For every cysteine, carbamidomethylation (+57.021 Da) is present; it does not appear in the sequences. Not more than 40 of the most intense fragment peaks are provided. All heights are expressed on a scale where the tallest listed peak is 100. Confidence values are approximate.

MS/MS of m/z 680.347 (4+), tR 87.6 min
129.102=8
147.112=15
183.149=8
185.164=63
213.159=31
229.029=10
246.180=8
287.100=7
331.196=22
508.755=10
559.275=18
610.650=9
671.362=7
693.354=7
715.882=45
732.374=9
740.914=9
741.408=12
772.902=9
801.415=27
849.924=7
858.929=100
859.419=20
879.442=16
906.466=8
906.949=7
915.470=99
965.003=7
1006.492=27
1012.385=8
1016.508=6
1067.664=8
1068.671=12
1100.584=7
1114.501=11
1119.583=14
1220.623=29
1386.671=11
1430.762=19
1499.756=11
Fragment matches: {"129.102": "y1-H2O", "147.112": "y1", "740.914": "y13^2", "1012.385": "b9"}
Candidate peptides:
1) SN[+0.9840]HEEEVADLLAQIQASHITVERK: tentative
Neutral mass: 2717.359 Da

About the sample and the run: organism=Homo sapiens. Sample conditions: material: frontal cortex; clinical group: Alzheimer's disease. Enzyme: trypsin. Precursors were fragmented using HCD; instrument: Orbitrap Eclipse.